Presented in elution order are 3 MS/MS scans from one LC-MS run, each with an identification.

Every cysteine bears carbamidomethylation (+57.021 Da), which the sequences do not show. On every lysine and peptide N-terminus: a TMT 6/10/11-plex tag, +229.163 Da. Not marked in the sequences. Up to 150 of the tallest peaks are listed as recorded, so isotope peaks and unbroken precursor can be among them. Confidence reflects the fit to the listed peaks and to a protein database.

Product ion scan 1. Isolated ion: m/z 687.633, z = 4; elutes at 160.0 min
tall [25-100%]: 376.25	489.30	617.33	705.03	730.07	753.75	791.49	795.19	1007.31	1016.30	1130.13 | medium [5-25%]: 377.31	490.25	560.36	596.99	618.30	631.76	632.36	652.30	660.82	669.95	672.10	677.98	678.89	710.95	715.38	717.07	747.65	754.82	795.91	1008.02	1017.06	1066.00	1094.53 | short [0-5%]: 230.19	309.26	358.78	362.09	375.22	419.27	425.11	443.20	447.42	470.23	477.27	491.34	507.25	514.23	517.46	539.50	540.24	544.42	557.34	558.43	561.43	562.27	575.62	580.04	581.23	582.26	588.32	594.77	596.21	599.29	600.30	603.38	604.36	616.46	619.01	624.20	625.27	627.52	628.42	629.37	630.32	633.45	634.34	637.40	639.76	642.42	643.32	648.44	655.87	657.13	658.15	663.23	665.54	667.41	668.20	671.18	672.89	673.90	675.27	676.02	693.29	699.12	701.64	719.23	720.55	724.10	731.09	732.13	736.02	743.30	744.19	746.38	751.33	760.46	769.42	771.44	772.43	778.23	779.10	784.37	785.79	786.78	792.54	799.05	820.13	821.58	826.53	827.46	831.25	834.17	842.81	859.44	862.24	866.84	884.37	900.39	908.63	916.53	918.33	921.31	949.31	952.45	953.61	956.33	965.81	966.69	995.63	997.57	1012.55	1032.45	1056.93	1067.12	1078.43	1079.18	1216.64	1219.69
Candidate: FLNDTEELAVARPEDTVGALK as its M+1 isotope
ID confidence: 95%
Alternatives: FLN[+0.9840]DTEELAVARPEDTVGALK (confidence 5%)
Modifications: only the fixed ones; Intensity explained: 32%; Cleavages seen: 9 of 20
Fragment annotation for the first candidate:
  376.25 y1
  377.31 y1 isotope
  489.30 y2
  560.36 y3
  561.43 y3 isotope
  617.33 y4
  618.30 y4 isotope
  631.76 b9 2+
  717.07 b11 2+
  795.19 b12 2+
  1007.31 b16-H2O 2+ or b16-NH3 2+
  1016.30 b16 2+
  1066.00 b17 2+
  1078.43 b7
  1094.53 b18 2+

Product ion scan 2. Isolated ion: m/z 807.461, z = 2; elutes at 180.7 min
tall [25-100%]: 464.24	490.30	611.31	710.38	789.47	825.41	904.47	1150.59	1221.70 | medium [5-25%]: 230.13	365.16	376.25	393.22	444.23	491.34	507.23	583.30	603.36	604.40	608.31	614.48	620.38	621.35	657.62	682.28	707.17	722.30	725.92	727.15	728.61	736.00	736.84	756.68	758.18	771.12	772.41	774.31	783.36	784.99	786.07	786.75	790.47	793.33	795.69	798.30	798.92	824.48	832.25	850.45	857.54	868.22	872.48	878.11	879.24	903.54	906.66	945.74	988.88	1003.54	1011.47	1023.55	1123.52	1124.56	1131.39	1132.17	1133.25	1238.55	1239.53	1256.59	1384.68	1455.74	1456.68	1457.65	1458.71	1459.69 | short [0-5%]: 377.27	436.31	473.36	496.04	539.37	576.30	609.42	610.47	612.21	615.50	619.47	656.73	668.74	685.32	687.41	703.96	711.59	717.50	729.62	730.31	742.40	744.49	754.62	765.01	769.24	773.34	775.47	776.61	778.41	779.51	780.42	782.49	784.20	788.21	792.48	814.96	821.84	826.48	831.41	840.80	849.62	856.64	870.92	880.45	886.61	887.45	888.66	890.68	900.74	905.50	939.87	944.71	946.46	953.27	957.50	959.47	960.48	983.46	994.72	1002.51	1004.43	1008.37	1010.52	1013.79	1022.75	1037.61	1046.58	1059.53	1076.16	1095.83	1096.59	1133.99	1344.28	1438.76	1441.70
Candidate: YAFVN[+0.9840]WINK
ID confidence: 99%
Alternatives: none
Modifications: deamidation on N5; Intensity explained: 49%; Cleavages seen: 8 of 8
Fragment annotation:
  365.16 a1
  376.25 y1
  377.27 y1 isotope
  393.22 b1
  436.31 a2
  464.24 b2
  490.30 y2
  491.34 y2 isotope
  583.30 a3
  603.36 y3
  604.40 y3 isotope
  611.31 b3
  612.21 b3 isotope
  710.38 b4
  772.41 y4-NH3
  773.34 y4-NH3 isotope
  789.47 y4
  790.47 y4 isotope
  798.30 p-H2O 2+
  825.41 b5
  826.48 b5 isotope
  904.47 y5
  905.50 y5 isotope
  1003.54 y6
  1004.43 y6 isotope
  1011.47 b6
  1124.56 b7
  1150.59 y7
  1221.70 y8
  1238.55 b8
  1239.53 b8 isotope

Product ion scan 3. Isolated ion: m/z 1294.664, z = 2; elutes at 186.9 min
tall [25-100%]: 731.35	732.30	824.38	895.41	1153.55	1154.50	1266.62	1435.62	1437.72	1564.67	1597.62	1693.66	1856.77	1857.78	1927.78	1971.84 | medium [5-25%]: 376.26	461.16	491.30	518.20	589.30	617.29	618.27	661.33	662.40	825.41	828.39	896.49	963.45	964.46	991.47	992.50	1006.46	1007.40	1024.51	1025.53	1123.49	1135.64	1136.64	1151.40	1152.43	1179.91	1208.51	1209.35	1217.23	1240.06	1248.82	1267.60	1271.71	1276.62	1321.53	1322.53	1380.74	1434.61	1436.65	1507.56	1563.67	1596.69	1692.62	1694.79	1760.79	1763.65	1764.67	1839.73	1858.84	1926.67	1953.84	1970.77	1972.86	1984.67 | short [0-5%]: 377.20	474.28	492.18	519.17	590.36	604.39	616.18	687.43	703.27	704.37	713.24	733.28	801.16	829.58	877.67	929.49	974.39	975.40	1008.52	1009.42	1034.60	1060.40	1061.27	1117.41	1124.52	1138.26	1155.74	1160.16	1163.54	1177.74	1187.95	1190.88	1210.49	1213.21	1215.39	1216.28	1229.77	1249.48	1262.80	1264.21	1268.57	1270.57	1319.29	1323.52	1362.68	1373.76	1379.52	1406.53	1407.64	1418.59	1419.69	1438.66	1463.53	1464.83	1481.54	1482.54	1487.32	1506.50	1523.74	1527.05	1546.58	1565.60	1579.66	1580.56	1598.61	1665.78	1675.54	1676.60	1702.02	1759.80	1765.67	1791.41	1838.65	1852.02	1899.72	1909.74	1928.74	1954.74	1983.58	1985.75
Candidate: SGSGVNPYCGLIEEAYGLDK as its M+1 isotope
ID confidence: 98%
Alternatives: none
Modifications: only the fixed ones; Intensity explained: 51%; Cleavages seen: 17 of 19
Fragment annotation:
  376.26 y1
  377.20 y1 isotope
  461.16 b3
  474.28 y2-NH3
  491.30 y2
  492.18 y2 isotope
  518.20 b4
  519.17 b4 isotope
  589.30 a5
  604.39 y3
  617.29 b5
  618.27 b5 isotope
  661.33 y4
  662.40 y4 isotope
  703.27 a6
  713.24 b6-H2O
  731.35 b6
  732.30 b6 isotope
  824.38 y5
  825.41 y5 isotope
  828.39 b7
  895.41 y6
  896.49 y6 isotope
  963.45 a8
  974.39 b8-NH3
  975.40 b8-NH3 isotope
  991.47 b8
  992.50 b8 isotope
  1006.46 y7-H2O
  1024.51 y7
  1025.53 y7 isotope
  1123.49 a9
  1151.40 b9
  1153.55 y8
  1208.51 b10
  1209.35 b10 isotope
  1266.62 y9
  1267.60 y9 isotope
  1321.53 b11
  1362.68 y10-NH3
  1418.59 y11-H2O
  1434.61 b12
  1436.65 y11
  1546.58 b13-NH3
  1563.67 b13
  1579.66 y12-NH3
  1596.69 y12
  1692.62 b14
  1759.80 y13
  1763.65 b15
  1839.73 y14-NH3
  1856.77 y14
  1909.74 b16-NH3
  1926.67 b16
  1953.84 y15-NH3
  1954.74 y15-NH3 isotope
  1970.77 y15

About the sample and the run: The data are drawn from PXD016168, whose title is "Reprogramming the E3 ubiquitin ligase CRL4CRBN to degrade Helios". The sample was taken from Homo sapiens. Sample details: run type: fraction series; strain: Jurkat; material: cells; health: T-cell acute lymphoblastic leukemia cell line; time: 4 hours; tmt channels: vehicle (DMSO) x3, ALV1 1 µM, ALV2 1 µM; fraction: 6. Protein digestion was performed with trypsin. Data were collected with CID fragmentation on Orbitrap Fusion Lumos. Low-resolution MS/MS; allow 0.5 m/z on fragment masses.